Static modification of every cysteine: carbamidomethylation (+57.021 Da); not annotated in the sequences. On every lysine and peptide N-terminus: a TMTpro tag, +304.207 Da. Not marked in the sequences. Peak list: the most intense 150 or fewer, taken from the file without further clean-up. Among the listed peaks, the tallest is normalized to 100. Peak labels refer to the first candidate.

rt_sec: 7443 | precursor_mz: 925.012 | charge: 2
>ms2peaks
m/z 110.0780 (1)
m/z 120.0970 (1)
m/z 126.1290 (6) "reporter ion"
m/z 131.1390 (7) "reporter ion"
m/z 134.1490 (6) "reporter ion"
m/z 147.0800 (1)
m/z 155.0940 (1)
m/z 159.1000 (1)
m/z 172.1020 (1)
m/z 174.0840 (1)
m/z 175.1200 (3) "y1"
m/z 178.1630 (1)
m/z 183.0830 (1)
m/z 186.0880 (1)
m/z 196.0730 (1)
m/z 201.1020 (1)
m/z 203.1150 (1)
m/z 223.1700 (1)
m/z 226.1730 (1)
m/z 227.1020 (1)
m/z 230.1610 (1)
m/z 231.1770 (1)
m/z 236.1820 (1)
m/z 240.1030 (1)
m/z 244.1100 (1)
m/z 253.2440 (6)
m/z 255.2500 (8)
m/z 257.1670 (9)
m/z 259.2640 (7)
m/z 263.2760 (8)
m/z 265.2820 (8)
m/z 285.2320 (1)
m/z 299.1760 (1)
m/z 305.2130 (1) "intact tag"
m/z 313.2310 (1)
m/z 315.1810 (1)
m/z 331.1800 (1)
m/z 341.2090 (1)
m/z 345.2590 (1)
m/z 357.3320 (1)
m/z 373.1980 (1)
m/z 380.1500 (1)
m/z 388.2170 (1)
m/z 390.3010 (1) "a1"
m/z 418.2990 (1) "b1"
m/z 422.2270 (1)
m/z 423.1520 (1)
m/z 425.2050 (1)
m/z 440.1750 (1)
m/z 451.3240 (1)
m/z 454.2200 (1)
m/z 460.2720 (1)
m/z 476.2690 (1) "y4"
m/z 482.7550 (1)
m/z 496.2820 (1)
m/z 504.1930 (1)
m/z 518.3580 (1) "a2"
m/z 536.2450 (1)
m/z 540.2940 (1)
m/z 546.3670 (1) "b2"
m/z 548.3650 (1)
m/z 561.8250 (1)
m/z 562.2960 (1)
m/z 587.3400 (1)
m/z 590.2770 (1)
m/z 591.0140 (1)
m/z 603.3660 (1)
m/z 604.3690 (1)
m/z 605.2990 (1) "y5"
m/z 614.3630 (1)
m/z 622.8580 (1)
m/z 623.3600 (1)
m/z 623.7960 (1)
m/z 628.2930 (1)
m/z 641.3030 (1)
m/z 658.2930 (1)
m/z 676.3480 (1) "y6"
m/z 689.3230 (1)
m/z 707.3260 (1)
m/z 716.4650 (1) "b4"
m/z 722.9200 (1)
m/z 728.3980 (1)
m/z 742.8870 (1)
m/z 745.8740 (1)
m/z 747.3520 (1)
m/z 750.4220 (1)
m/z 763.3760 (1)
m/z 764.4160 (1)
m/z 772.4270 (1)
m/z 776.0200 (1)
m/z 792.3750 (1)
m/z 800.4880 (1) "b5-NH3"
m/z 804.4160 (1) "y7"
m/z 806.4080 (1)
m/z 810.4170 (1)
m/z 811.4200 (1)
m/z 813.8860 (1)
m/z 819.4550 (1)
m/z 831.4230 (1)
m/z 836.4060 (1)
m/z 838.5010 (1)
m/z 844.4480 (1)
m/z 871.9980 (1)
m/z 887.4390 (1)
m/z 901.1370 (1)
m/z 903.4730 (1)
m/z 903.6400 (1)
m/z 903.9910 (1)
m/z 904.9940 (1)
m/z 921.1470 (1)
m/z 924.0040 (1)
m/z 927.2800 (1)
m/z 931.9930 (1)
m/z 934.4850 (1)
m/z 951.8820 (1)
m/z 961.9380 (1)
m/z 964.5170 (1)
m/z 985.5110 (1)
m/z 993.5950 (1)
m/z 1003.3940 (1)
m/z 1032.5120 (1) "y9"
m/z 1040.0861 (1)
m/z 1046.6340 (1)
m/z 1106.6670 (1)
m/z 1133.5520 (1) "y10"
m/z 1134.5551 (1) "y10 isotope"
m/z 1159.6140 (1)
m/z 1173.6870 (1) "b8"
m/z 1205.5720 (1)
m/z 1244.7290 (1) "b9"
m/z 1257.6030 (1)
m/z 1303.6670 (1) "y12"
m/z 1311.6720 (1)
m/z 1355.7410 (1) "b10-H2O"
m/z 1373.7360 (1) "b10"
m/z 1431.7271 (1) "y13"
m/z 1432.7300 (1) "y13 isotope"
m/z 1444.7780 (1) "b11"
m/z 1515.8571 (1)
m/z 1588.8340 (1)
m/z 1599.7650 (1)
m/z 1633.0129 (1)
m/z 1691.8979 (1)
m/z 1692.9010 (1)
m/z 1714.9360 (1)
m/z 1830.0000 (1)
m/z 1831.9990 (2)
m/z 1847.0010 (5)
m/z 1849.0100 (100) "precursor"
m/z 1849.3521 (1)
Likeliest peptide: IQGLTVEQAEAVMR (confidence 0.60); none of these (confidence 0.40)
Precursor neutral mass: 1848.009 Da

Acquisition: Species sampled: Cricetulus griseus. Conditions of this sample: run type: fraction series; strain: CHO-K1 GS; material: cells; extract: tryptic peptides, high pH reversed-phase fraction; fraction: fraction 3. Protease: trypsin. Instrument: timsTOF Pro.